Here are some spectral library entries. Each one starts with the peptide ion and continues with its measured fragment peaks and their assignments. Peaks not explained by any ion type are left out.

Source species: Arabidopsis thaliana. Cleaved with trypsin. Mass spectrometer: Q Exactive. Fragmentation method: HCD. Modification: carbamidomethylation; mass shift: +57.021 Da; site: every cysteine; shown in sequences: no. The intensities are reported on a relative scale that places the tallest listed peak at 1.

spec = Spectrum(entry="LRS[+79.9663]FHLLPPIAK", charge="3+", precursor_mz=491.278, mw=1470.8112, peaks={218.150: (0.272, "y2"), 263.174: (0.237, "y5 2+"), 308.197: (0.147, "int. LPP"), 312.174: (0.221, "b5-H3PO4 2+"), 361.163: (0.563, "b5 2+"), 368.716: (0.137, "b6-H3PO4 2+"), 379.234: (0.168, "int. PPIA"), 417.705: (0.334, "b6 2+"), 425.259: (0.116, "b7-H3PO4 2+"), 428.287: (0.122, "y4"), 458.618: (0.768, "precursor-H3PO4 3+"), 473.784: (0.091, "b8-H3PO4 2+"), 474.247: (0.421, "b7 2+"), 486.284: (0.105, "b4-H3PO4"), 522.773: (0.200, "b8 2+"), 525.340: (1.000, "y5"), 623.341: (0.125, "b5-H3PO4"), 638.423: (0.317, "y6"), 721.321: (0.228, "b5"), 751.510: (0.149, "y7"), 834.404: (0.137, "b6"), 849.509: (0.090, "b7-H3PO4"), 947.487: (0.341, "b7")})
Match probability: 99%

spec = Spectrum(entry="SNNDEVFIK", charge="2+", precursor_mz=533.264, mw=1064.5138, peaks={129.102: (0.287, "y1-H2O"), 130.086: (0.347, "y1-NH3"), 147.113: (0.936, "y1"), 185.056: (0.271, "b2-NH3"), 202.082: (0.796, "b2"), 260.197: (0.357, "y2"), 407.265: (0.543, "y3"), 506.333: (0.277, "y4"), 524.750: (0.233, "precursor-NH3 2+"), 635.377: (0.234, "y5"), 750.405: (0.370, "y6"), 847.422: (0.163, "y7-NH3"), 864.446: (1.000, "y7")})
Match probability: 99%